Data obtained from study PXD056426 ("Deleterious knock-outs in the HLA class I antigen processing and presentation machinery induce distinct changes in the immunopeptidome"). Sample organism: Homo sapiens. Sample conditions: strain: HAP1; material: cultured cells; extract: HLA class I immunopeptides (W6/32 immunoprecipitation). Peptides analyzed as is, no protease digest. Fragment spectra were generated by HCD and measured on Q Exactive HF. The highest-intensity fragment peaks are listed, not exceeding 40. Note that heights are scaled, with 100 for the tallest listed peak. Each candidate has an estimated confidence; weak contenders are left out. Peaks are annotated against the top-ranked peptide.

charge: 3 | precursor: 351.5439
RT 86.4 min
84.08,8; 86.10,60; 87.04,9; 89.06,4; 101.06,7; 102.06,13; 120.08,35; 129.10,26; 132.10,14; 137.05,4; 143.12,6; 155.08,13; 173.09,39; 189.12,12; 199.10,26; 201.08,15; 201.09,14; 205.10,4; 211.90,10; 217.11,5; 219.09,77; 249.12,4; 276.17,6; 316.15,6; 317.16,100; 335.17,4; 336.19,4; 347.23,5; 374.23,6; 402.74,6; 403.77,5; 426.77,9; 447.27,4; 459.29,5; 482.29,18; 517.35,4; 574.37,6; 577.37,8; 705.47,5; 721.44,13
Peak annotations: y1 = 132.10 | y2 = 189.12 | y3 = 336.19 | y5 = 577.37 | y6 = 705.47 | y7++ = 426.77 | b2 = 201.09 | y8-H2O++ = 482.29 | a2 = 173.09 | internal FKKI = 517.35 | K-NH3 immonium = 84.08 | L/I immonium = 86.10 | E immonium = 102.06 | F immonium = 120.08
Call: AEFKKIFGL
Probability: 99%
PTMs: none; Theoretical neutral mass: 1051.6066 Da; Share of listed intensity explained: 39%; Backbone bonds with an ion: 6 of 8; Organism: Homo sapiens; Observed mass: 1051.610 Da; Order not fixed by the main ion series: A1-E2, K5-I6